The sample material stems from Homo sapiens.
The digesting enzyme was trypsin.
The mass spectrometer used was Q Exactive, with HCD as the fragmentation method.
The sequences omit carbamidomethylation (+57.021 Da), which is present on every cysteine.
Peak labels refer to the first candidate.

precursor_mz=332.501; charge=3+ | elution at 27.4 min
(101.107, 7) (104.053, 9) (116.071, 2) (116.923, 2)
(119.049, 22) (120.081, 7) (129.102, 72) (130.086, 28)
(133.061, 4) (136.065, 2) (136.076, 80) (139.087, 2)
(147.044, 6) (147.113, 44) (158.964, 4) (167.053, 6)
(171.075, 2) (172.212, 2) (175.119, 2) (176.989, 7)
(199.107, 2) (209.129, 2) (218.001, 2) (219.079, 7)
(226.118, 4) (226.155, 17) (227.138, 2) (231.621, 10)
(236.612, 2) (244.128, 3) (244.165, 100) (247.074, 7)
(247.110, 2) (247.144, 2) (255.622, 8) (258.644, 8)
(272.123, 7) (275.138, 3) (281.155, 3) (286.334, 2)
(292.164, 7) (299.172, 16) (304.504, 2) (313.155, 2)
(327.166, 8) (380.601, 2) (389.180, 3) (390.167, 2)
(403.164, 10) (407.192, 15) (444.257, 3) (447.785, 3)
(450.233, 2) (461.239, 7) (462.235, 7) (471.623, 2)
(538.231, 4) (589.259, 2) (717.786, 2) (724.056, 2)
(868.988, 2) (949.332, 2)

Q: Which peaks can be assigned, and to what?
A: y1 147.113, y2 244.165, b2 292.164, b3 407.192, b4 538.231, y1-H2O 129.102, y1-NH3 130.086, y2-H2O 226.155, y2-NH3 227.138, b2-NH3 275.138, b3-H2O 389.180, b3-NH3 390.167, DM-CO internal 219.079, KD internal 244.128, DM internal 247.074, immonium K 101.107, immonium M 104.053, immonium Y 136.076

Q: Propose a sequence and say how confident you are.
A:
* YKDMVDPK - 95%

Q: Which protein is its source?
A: Sodium- and chloride-dependent neutral and basic amino acid transporter B(0+) (SLC6A14, Q9UN76), residues 618 to 625.

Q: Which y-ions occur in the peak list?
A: y1 and y2.

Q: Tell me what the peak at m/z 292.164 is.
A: m/z 292.164 is identified as b2, representing the first 2 residues (YK), charge 1+.